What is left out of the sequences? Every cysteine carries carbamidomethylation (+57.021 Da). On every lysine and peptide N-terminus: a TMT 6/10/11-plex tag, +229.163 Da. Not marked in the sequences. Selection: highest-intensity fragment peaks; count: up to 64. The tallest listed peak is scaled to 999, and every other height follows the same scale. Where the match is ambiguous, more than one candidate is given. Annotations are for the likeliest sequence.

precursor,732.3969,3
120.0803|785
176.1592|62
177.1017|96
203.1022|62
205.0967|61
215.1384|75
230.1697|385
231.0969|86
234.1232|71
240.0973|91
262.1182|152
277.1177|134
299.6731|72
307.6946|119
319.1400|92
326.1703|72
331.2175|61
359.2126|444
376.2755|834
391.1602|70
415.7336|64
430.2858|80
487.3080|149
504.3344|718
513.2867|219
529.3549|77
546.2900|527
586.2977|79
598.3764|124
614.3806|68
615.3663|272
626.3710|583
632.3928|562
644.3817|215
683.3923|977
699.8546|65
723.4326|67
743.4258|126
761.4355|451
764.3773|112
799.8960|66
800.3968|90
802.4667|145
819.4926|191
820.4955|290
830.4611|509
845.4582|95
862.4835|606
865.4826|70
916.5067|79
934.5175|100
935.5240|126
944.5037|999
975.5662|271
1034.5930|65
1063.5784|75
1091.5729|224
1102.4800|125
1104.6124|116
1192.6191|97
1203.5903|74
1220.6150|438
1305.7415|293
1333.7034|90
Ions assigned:
376.2755 y1
504.3344 y2
632.3928 y3
761.4355 y4
862.4835 y5
975.5662 y6
1104.6124 y7
359.2126 b1
513.2867 b3
626.3710 b4
683.3923 b5
830.4611 b6
944.5037 b7
1091.5729 b8
1220.6150 b9
1333.7034 b10
487.3080 y2-NH3
614.3806 y3-H2O
615.3663 y3-NH3
743.4258 y4-H2O
845.4582 y5-NH3
1203.5903 b9-NH3
331.2175 a1
598.3764 a4
802.4667 a6
916.5067 a7
1063.5784 a8
1192.6191 a9
177.1017 int. GF-CO
203.1022 int. TE-CO
205.0967 int. GF
215.1384 int. LT
231.0969 int. TE
234.1232 int. FN-CO
262.1182 int. FN
277.1177 int. FE
319.1400 int. GFN
391.1602 int. NFE
586.2977 int. PGLGFN
120.0803 imm(F)
230.1697 cleaved tag
Possible peptides:
1) EPGLGFNFELTEQQK	0.99
PTMs: only the fixed ones
Calculated monoisotopic mass: 2194.1676 Da
Mass error: +0.6 ppm
Bond coverage: 13 of 14
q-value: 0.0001
Organism: Felis catus
Observed mass: 2194.169 Da

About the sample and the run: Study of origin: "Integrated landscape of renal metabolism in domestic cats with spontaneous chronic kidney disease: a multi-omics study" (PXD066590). The sample derives from Felis catus. The digesting enzyme was trypsin. Spectra were acquired on Orbitrap Fusion Lumos.